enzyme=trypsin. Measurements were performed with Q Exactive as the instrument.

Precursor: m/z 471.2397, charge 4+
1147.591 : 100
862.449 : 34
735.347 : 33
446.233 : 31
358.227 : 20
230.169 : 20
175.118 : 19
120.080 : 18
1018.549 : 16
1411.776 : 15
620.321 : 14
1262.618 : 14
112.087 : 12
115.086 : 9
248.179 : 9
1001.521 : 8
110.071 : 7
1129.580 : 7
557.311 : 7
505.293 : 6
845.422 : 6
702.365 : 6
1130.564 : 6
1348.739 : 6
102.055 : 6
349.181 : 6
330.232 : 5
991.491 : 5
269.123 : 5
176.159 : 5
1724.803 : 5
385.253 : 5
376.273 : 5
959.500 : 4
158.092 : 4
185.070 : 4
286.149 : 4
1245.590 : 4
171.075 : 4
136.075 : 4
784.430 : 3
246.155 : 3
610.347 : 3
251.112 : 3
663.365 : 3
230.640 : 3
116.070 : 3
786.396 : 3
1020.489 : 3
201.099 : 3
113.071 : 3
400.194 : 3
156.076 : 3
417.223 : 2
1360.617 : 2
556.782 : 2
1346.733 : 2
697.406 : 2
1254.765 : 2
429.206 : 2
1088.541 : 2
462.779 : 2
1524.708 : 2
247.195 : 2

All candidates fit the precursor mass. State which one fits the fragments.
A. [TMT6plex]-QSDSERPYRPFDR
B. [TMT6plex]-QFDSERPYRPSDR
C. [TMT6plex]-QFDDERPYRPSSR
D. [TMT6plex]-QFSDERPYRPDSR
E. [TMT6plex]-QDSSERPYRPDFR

Result: C, [TMT6plex]-QFDDERPYRPSSR. Matched b and y ion counts: 3 for A, 6 for B, 13 for C, 4 for D and 3 for E.

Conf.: very strong, 99%
Annotation:
y(1)	175.118
y(3)	349.181
y(4)	446.233
y(7)	862.449
y(8)	1018.549
y(9)	1147.591
y(10)	1262.618
y(12)	1524.708
b(1)	358.227
b(2)	505.293
b(3)	620.321
b(4)	735.347
b(6)	1020.489
y(1)-17	158.092
y(4)-17	429.206
y(7)-17	845.422
y(8)-17	1001.521
y(9)-18	1129.580
y(9)-17	1130.564
y(10)-17	1245.590
y(11)-17	1360.617
a(1)	330.232
internal-ER	286.149
internal-RPY	417.223
imm(E)	102.055
imm(R-17)	112.087
imm(F)	120.080
imm(Y)	136.075
intact tag	230.169